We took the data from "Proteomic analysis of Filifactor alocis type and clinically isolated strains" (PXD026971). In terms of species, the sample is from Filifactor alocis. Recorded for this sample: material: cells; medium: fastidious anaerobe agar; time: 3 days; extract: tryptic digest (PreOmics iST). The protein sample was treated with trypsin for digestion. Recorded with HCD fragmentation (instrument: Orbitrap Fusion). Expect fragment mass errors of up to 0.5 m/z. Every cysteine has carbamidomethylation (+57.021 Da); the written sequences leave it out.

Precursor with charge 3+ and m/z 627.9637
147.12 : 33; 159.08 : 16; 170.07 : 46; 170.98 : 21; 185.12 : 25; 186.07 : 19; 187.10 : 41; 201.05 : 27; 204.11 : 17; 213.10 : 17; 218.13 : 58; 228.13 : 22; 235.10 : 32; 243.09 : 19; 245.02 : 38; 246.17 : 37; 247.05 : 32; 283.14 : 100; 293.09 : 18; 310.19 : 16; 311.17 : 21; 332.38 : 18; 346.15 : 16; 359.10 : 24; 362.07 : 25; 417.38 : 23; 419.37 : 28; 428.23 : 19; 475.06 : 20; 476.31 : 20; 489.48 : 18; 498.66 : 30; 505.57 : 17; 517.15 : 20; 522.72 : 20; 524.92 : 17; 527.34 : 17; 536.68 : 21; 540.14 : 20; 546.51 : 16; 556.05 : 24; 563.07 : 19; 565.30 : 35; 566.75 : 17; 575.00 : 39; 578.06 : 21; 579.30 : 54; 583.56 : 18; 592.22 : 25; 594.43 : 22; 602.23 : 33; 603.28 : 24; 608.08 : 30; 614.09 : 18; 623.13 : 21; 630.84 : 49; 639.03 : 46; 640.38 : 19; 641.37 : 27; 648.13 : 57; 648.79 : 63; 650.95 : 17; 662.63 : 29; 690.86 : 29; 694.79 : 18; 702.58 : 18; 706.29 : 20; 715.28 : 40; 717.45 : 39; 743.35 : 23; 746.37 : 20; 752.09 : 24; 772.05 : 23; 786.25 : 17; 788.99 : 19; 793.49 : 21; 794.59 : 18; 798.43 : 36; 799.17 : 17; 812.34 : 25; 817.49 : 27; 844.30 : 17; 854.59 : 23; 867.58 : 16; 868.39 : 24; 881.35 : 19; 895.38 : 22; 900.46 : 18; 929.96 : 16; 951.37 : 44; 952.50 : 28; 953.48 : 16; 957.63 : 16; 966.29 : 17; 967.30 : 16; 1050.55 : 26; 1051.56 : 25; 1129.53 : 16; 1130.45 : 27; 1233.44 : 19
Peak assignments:
147.12 → y1
346.15 → y3
579.30 → y14 3+
311.17 → b2
630.84 → b10 2+
293.09 → b2-H2O
283.14 → a2
565.30 → y9 2+ or b9 2+
868.39 → b14 2+ or y14 2+
1129.53 → y9 or b9
Top candidate: FYEAIEYVNMEM[Oxidation]AKK
How sure: moderate, 70%
Runners-up: FYEAIEYVNM[Oxidation]EMAKK (very weak, 20%)
These differ only in where the modification sits.
Source protein: Arginine biosynthesis bifunctional protein ArgJ (argJ, D6GTX8) | Protein positions: 257-271 | Measured neutral mass: 1880.869 Da